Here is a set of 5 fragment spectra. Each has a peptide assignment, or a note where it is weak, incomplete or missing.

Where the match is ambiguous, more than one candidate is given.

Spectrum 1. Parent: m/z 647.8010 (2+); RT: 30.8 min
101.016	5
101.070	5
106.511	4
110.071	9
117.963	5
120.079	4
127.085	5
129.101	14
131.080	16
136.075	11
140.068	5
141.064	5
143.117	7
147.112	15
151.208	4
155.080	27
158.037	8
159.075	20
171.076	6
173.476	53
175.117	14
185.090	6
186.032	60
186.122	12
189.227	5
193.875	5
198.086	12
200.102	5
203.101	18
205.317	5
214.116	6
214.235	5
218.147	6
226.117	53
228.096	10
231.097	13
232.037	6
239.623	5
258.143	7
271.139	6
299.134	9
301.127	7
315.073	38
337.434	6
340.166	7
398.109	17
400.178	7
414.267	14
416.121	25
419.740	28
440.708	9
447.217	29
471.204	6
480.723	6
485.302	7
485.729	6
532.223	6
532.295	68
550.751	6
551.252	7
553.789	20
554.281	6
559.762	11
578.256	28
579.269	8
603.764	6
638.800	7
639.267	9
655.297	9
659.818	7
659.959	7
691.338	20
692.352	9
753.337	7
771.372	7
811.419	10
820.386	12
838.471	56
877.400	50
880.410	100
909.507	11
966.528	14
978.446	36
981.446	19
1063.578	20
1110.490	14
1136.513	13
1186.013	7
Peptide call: ASGTTGEIMGNEK
ID confidence: confident, 99%
Annotated peaks: 129.101: y1-H2O | 131.080: a2 | 141.064: b2-H2O | 147.112: y1 | 159.075: b2 | 198.086: b3-H2O | 258.143: y2-H2O | 299.134: b4-H2O | 400.178: b5-H2O | 447.217: y4 | 480.723: y9-H2O++ | 559.762: y11-H2O++ | 578.256: y5 | 603.764: y12-NH3++ | 691.338: y6 | 820.386: y7 | 877.400: y8 | 978.446: y9 | 1136.513: y11

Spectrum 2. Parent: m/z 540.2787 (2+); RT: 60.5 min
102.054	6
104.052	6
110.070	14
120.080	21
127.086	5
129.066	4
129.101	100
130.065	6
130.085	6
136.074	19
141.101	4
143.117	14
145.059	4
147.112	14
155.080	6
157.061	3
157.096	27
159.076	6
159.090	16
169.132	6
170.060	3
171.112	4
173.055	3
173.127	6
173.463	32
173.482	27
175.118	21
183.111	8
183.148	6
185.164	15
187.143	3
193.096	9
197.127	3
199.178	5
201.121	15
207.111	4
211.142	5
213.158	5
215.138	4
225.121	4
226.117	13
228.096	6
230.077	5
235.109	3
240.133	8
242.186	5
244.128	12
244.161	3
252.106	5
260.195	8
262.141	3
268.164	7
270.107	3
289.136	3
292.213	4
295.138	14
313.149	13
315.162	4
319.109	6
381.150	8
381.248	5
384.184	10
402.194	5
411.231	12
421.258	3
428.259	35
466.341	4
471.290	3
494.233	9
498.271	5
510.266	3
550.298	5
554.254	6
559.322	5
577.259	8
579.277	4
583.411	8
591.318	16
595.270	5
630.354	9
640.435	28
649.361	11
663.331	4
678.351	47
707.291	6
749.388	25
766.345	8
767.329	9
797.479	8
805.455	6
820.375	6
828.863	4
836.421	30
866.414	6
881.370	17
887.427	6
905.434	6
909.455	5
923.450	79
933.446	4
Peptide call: [Carbamyl]-ISSASYPGVR
ID confidence: fairly confident, 90%
Annotated peaks: 127.086: PG-CO internal | 129.101: a1 | 136.074: imm Y | 155.080: PG internal | 157.096: b1 | 159.076: SA internal | 175.118: y1 | 226.117: b2-H2O | 244.128: b2 | 313.149: b3-H2O | 384.184: b4-H2O | 402.194: b4 | 411.231: y4-NH3 | 428.259: y4 | 591.318: y5 | 678.351: y6 | 749.388: y7 | 836.421: y8 | 887.427: b9-H2O | 905.434: b9 | 923.450: y9

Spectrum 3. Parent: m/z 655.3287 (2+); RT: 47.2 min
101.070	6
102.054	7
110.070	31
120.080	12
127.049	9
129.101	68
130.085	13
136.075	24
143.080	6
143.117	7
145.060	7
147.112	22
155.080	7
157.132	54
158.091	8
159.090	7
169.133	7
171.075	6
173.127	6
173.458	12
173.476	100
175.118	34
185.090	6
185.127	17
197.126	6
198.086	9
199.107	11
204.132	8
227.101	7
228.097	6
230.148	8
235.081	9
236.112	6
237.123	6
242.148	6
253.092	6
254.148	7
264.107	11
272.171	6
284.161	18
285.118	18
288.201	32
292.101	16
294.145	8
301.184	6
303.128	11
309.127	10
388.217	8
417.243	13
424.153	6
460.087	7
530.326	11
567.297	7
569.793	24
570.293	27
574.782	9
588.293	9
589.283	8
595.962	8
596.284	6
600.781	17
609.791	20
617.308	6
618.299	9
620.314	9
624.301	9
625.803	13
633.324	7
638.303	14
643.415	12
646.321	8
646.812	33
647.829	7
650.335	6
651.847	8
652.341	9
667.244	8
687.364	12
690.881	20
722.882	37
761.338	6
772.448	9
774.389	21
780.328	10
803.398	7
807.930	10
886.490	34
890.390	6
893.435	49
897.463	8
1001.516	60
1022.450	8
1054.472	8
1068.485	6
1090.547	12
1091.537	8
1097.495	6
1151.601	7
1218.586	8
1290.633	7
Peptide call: [Carbamidomethyl]-NHDNEIIELR
ID confidence: leaning, 80%
Not ruled out: NH[Carbamidomethyl]DNEIIELR, doubtful, 5%
Annotated peaks, assuming the first: 102.054: imm E | 110.070: imm H | 158.091: y1-NH3 | 175.118: y1 | 288.201: y2 | 292.101: b2-NH3 | 309.127: b2 | 417.243: y3 | 424.153: b3 | 530.326: y4 | 569.793: y9++ | 570.293: y9++ isotope | 643.415: y5 | 646.321: parent-H2O++ | 646.812: parent-NH3++ | 667.244: b5 | 772.448: y6 | 780.328: b6 | 886.490: y7 | 1001.516: y8 | 1022.450: b8

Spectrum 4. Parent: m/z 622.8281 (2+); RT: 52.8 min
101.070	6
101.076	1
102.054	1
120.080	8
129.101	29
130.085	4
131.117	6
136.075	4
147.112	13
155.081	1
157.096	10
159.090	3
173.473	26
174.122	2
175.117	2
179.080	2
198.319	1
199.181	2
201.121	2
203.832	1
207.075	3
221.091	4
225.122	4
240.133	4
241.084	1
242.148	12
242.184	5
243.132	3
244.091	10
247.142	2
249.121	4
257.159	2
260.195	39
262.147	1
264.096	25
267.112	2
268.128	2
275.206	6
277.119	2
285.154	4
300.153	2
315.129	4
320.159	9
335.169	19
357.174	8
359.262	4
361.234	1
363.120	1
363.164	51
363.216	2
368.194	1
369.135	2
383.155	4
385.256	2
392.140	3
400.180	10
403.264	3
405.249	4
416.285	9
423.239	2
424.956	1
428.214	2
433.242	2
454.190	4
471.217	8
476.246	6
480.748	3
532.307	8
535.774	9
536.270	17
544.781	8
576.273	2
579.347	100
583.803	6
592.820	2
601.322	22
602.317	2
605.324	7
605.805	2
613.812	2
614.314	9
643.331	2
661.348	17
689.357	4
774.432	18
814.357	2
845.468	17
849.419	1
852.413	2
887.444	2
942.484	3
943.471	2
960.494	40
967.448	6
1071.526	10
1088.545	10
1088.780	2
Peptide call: [Carbamyl]-LQDALEEQKK
ID confidence: leaning, 70%
Annotated peaks: 101.070: imm Q | 102.054: imm E | 129.101: a1 | 130.085: y1-NH3 | 147.112: y1 | 157.096: b1 | 257.159: a2 | 268.128: b2-NH3 | 275.206: y2 | 285.154: b2 | 300.153: DAL internal | 315.129: QDA internal | 383.155: b3-NH3 | 385.256: y3-H2O | 400.180: b3 | 403.264: y3 | 423.239: y7++ | 428.214: QDAL internal | 454.190: b4-NH3 | 471.217: b4 | 480.748: y8++ | 532.307: y4 | 535.774: y9-H2O++ | 536.270: y9-NH3++ | 544.781: y9++ | 614.314: parent-NH3++ | 643.331: y5-H2O | 661.348: y5 | 774.432: y6 | 845.468: y7 | 942.484: y8-H2O | 943.471: y8-NH3 | 960.494: y8 | 1071.526: y9-NH3 | 1088.545: y9

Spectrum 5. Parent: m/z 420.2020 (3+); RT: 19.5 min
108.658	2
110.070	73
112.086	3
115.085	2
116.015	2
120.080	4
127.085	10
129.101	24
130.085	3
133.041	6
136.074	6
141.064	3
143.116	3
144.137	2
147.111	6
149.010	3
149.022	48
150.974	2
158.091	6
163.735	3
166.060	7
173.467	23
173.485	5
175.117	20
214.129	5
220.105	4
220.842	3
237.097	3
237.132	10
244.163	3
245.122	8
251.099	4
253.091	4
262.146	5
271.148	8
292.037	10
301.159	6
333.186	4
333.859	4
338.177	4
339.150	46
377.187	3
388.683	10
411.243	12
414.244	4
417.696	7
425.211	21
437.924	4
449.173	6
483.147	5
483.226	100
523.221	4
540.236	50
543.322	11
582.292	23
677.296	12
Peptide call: [Carbamidomethyl]-RGPDVHDYSR
ID confidence: fairly confident, 85%
Annotated peaks: 110.070: imm H | 112.086: imm R-NH3 | 136.074: imm Y | 158.091: y1-NH3 | 175.117: y1 | 214.129: b1 | 237.132: VH internal | 245.122: y2-NH3 | 251.099: YS internal | 253.091: HD internal | 262.146: y2 | 271.148: b2 | 339.150: y5++ | 388.683: y6++ | 417.696: b7++ | 425.211: y3 | 483.226: b4 | 540.236: y4 | 582.292: b5 | 677.296: y5

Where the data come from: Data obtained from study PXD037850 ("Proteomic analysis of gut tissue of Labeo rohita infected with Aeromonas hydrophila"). The sample analysed here came from Labeo rohita. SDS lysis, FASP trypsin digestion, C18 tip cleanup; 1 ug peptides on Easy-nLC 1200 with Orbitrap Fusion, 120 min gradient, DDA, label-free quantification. The sample: material: intestine tissue; treatment: vehicle (PBS injection); time: 48 hours post infection. Protein cleavage by trypsin. The mass spectrometer used was Orbitrap Fusion, with HCD as the fragmentation method.